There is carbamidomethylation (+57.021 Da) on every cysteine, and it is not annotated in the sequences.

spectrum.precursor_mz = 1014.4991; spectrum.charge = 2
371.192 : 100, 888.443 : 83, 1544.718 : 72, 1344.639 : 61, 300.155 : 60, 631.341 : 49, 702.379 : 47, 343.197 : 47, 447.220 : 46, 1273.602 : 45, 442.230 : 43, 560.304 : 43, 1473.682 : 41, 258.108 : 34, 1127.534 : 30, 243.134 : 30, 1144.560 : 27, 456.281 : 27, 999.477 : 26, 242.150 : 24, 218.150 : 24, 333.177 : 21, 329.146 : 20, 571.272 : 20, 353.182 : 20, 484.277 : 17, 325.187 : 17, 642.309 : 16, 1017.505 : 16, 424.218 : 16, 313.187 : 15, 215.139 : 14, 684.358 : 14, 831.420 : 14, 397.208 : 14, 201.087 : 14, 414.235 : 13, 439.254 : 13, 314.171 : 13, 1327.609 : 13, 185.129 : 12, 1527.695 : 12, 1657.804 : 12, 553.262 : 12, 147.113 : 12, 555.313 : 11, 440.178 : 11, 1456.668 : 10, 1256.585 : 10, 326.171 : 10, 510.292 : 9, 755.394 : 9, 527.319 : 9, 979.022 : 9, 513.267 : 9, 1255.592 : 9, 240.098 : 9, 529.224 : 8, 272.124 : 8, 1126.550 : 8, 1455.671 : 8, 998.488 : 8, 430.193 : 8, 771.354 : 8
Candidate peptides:
* LEGAIAEAEQQGEAALNDAK - 0.99
Modified residues: none
Elemental formula: C84H138N24O34
Precursor error: +1.4 ppm
Share of listed intensity explained: 84%
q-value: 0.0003
Observed mass: 2026.984 Da
Annotated peaks: [(371.192, "b4"), (888.443, "y9"), (1544.718, "y15"), (1344.639, "y13"), (300.155, "b3"), (631.341, "y6"), (702.379, "y7"), (343.197, "a4"), (447.220, "y4"), (1273.602, "y12"), (560.304, "y5"), (1473.682, "y14"), (258.108, "EQ internal"), (1127.534, "y11-NH3"), (243.134, "b2"), (1144.560, "y11"), (456.281, "a5"), (999.477, "y10-NH3"), (242.150, "GAI internal"), (218.150, "y2"), (333.177, "y3"), (329.146, "AEQ internal"), (353.182, "b4-H2O"), (484.277, "b5"), (313.187, "GAIA internal"), (215.139, "a2"), (684.358, "b7"), (831.420, "y8"), (201.087, "AE internal"), (314.171, "IAE internal"), (1327.609, "y13-NH3"), (185.129, "AI internal"), (1527.695, "y15-NH3"), (1657.804, "y16"), (147.113, "y1"), (555.313, "b6"), (1456.668, "y14-H2O 13C"), (1256.585, "y12-NH3"), (755.394, "b8"), (527.319, "a6"), (1255.592, "y12-H2O"), (240.098, "EQ-H2O internal"), (272.124, "AEA internal"), (1126.550, "y11-H2O"), (1455.671, "y14-H2O"), (998.488, "y10-H2O"), (430.193, "y4-NH3")]

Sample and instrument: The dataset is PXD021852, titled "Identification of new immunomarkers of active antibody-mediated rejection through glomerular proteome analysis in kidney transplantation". Source organism: Homo sapiens. The enzyme used for digestion was trypsin. The experiment used Orbitrap Fusion Lumos as its mass spectrometer.